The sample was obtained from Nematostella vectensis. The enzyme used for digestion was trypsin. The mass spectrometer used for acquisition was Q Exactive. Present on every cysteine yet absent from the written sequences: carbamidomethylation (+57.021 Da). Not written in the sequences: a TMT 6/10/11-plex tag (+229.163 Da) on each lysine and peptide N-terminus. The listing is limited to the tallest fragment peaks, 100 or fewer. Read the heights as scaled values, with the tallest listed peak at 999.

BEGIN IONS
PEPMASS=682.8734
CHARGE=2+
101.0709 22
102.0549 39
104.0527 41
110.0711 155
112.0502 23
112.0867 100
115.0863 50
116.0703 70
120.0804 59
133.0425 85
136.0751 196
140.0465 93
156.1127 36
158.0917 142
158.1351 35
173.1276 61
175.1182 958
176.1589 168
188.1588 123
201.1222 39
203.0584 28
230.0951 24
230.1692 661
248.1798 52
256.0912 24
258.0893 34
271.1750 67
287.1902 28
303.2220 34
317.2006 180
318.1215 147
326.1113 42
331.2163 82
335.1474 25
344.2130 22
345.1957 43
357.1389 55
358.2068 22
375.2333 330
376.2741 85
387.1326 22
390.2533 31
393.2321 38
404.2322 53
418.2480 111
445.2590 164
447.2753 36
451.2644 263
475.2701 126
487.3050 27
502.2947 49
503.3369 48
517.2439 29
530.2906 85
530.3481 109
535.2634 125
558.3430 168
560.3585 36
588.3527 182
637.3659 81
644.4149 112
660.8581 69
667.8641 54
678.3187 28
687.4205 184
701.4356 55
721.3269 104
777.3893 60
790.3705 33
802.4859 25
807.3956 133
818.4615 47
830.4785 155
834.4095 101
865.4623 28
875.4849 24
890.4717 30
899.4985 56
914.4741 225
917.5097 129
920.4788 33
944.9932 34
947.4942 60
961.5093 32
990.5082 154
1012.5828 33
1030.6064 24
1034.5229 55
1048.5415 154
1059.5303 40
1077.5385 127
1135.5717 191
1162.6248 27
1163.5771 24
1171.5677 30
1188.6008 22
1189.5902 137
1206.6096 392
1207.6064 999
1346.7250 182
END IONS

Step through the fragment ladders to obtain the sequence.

A precursor at m/z 682.8734 with charge 2+ means a neutral mass of 1363.732 Da.

y ions: C-terminus first, starting mass water plus a proton (19.018):
y1 175.1182: +156.1004 = R
y3 375.2333: +200.1151 = perhaps L/I + S, or T + V (order unknown)
y ion 678.3187: +303.0854 = a gap of unknown composition
y ion 777.3893: +99.0706 = V
y ion 890.4717: +113.0824 = L/I
y ion 961.5093: +71.0376 = A
y ion 1048.5415: +87.0322 = S
Remaining mass between the last y ion and MH+: 316.20 = S with the terminal +229.16

For the b series, read from the N-terminus and start from a proton (1.007):
b1 317.2006: +316.1933 = S with the terminal +229.16
b2 404.2322: +87.0316 = S
b3 475.2701: +71.0379 = A
b4 588.3527: +113.0826 = L/I
b5 687.4205: +99.0678 = V
b6 818.4615: +131.0410 = M
b7 875.4849: +57.0234 = G
b8 990.5082: +115.0233 = D
b9 1077.5385: +87.0303 = S
Gap between the last b ion and the whole peptide (MH+, less water): 269.19 = perhaps L/I + R (order unknown)

b 1077.5385 plus y 175.1182 differs from the neutral mass plus two protons by 113.09 = L/I

Matched to SSAIVMGDSIR, 1363.733 Da calc. The ladders do not distinguish L from I.

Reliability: high, 99%
Assignments:
104.0527  immonium M
112.0867  immonium R-17
158.0917  y1-17
175.1182  y1
230.1692  tag ion
271.1750  y2-17
317.2006  b1
358.2068  y3-17
375.2333  y3
404.2322  b2
447.2753  a3
475.2701  b3
560.3585  a4
588.3527  b4
678.3187  y6
687.4205  b5
777.3893  y7
818.4615  b6
875.4849  b7
890.4717  y8
961.5093  y9
990.5082  b8
1048.5415  y10
1059.5303  b9-18
1077.5385  b9